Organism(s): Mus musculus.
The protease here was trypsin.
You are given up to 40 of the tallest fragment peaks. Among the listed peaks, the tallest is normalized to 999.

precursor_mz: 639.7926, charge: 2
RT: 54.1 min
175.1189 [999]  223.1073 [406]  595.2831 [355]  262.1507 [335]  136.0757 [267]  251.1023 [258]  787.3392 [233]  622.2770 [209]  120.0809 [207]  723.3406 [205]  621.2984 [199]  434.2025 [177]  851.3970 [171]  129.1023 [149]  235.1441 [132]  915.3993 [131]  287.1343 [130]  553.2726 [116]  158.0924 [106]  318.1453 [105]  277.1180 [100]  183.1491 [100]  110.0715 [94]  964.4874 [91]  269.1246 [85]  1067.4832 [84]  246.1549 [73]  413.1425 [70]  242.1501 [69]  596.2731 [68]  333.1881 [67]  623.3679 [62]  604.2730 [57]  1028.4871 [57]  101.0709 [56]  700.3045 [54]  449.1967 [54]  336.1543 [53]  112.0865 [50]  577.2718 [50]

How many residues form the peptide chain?
11 residues.

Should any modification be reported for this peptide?
Yes. Present: oxidation on M6.

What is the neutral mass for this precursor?
1277.571 Da. Working: subtract the proton mass 1.00728 from the m/z, then multiply by 2.

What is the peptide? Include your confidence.
SYLQSM[Oxidation]GYSAR
Confidence: 99%

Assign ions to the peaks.
101.0709 -> immonium Q | 112.0865 -> immonium R-NH3 | 136.0757 -> immonium Y | 158.0924 -> y(1)-NH3 | 175.1189 -> y(1) | 223.1073 -> a(2) | 242.1501 -> int(LQ) | 246.1549 -> y(2) | 251.1023 -> b(2) | 333.1881 -> y(3) | 449.1967 -> y(8)-H2O^2+ | 553.2726 -> y(5) | 596.2731 -> y(10)^2+ | 700.3045 -> y(6) | 723.3406 -> y(7)-CH4SO | 787.3392 -> y(7) | 851.3970 -> y(8)-CH4SO | 915.3993 -> y(8) | 964.4874 -> y(9)-CH4SO | 1028.4871 -> y(9)